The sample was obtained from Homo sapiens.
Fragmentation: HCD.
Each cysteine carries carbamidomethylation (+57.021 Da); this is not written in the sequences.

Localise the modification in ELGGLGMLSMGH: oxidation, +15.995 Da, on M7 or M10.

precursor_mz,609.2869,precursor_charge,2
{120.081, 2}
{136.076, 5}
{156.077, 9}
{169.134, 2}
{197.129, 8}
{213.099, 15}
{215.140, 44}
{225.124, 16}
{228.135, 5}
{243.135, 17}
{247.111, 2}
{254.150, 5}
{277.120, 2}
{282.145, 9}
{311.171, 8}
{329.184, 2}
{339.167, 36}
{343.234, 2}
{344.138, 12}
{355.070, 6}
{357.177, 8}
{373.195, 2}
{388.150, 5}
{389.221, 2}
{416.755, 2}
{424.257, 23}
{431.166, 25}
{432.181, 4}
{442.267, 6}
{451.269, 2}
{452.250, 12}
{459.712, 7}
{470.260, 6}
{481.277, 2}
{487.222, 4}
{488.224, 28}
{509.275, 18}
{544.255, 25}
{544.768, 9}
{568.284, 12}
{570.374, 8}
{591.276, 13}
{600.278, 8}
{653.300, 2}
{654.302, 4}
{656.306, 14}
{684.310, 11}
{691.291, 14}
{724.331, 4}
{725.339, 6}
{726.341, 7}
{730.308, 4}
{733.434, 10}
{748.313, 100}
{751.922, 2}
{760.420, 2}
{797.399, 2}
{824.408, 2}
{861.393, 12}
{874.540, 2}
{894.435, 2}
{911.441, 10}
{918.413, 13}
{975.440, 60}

The modification is located at M7, i.e. ELGGLGM[Oxidation]LSMGH. y3 at 344.138, y4 at 431.166 and y5 at 544.255: consistent with M7, not with M10.

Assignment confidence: high, 99%
What each peak is: 156.077 is y1 | 213.099 is y2 | 344.138 is y3 | 431.166 is y4 | 544.255 is y5 | 691.291 is y6 | 748.313 is y7 | 861.393 is y8 | 918.413 is y9 | 459.712 is y9++ | 975.440 is y10 | 488.224 is y10++ | 544.768 is y11++ | 243.135 is b2 | 357.177 is b4 | 470.260 is b5 | 684.310 is y7-CH4SO | 730.308 is y7-H2O | 797.399 is y8-CH4SO | 911.441 is y10-CH4SO | 225.124 is b2-H2O | 282.145 is b3-H2O | 339.167 is b4-H2O | 452.250 is b5-H2O | 509.275 is b6-H2O | 656.306 is b7-H2O | 215.140 is a2 | 329.184 is a4 | 442.267 is a5 | 600.278 is precursor-H2O++ | 228.135 is internal-LGG